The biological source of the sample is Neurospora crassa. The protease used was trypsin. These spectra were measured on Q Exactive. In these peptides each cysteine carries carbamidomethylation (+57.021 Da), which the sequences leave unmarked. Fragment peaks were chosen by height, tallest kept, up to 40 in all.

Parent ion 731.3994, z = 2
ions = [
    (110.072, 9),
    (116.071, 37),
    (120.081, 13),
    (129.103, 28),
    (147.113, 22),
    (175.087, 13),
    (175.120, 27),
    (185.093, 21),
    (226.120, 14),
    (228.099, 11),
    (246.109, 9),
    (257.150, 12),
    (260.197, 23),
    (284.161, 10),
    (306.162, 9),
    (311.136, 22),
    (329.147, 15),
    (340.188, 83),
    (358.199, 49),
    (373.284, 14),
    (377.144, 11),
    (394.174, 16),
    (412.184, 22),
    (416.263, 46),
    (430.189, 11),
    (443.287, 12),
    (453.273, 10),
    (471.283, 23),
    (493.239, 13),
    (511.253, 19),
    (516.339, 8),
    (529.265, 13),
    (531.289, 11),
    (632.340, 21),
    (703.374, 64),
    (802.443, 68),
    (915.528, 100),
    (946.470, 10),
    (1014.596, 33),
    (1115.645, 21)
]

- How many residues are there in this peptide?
  Peptide length = 15 residues.

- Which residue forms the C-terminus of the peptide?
  R (arginine).

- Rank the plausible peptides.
  SGTTTVLVATDVAAR
Certainty: 99%

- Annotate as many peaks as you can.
  915.528 is y9; 802.443 is y8; 703.374 is y7; 416.263 is y4; 1014.596 is y10; 175.120 is y1; 632.340 is y6; 1115.645 is y11; 329.147 is b4-H2O; 529.265 is b6-H2O; 228.099 is b3-H2O; 531.289 is y5; 246.109 is b3

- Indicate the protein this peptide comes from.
  ATP-dependent RNA helicase dbp-3 (dbp-3, Q7S5R1), residues 498 to 512.

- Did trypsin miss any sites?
  The peptide contains none.

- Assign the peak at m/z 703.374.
  m/z: 703.374 | Ion: y7 | Description: the last 7 residues (ATDVAAR), charge 1+

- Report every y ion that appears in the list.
  y1, y4, y5, y6, y7, y8, y9, y10 and y11.